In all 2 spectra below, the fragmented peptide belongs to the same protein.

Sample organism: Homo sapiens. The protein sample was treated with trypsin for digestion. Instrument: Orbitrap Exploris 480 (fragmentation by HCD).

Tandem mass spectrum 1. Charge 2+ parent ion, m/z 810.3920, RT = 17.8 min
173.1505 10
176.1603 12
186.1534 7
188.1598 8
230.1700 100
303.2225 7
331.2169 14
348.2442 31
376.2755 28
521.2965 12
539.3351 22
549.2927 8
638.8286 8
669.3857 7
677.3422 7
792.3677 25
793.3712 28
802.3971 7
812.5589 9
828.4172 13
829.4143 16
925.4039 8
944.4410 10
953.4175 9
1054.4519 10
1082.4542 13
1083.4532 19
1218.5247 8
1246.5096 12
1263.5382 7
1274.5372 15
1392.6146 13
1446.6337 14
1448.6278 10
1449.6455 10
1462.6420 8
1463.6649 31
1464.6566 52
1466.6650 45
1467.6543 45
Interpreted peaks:
  230.17 whole tag
  303.22 a1
  331.22 b1
  376.28 y1
  521.30 a2
  539.34 y2
  549.29 b2
  677.34 b3
  792.37 b4
  828.42 y4
  1054.45 y6-NH3
Best hit: [TMT6plex]-TW[Dioxidation]QDC[Carbamidomethyl]EYK[TMT6plex] (high, 90%)

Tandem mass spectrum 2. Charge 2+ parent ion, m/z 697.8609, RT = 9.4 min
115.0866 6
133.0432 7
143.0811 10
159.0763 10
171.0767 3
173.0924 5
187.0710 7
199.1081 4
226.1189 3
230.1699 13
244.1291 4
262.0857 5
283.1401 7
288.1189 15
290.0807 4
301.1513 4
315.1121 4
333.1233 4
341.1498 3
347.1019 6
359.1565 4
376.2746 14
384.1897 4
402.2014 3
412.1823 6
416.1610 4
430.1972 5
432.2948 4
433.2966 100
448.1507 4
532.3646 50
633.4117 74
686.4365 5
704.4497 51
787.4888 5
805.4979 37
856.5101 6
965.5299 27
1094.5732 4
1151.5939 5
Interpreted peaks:
  115.09 a2
  133.04 imm. C(cam)
  143.08 b2
  159.08 internal TG
  173.09 internal AT
  187.07 internal GE
  226.12 b3-H2O
  230.17 whole tag
  244.13 b3
  262.09 internal C[Carbamidomethyl]T
  283.14 b4-H2O
  288.12 internal TGE
  290.08 internal EC[Carbamidomethyl]
  301.15 b4
  315.11 internal C[Carbamidomethyl]TA-H2O
  333.12 internal C[Carbamidomethyl]TA
  347.10 internal GEC[Carbamidomethyl]
  359.16 internal ATGE
  376.27 y1
  402.20 a5
  412.18 b5-H2O
  430.20 b5
  433.30 y2
  448.15 internal TGEC[Carbamidomethyl]
  532.36 y3
  633.41 y4
  686.44 y5-H2O
  704.45 y5
  787.49 y6-H2O
  805.50 y6
  965.53 y7
  1094.57 y8
  1151.59 y9
Best hit: AATGEC[Carbamidomethyl]TATVGK[TMT6plex] (very high, 99%)

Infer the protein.
Kininogen-1 (KNG1, P01042).

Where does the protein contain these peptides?
TWQDCEYK (90-97), AATGECTATVGK (102-113).

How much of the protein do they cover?
They account for 20 of the protein's 644 residues (3%).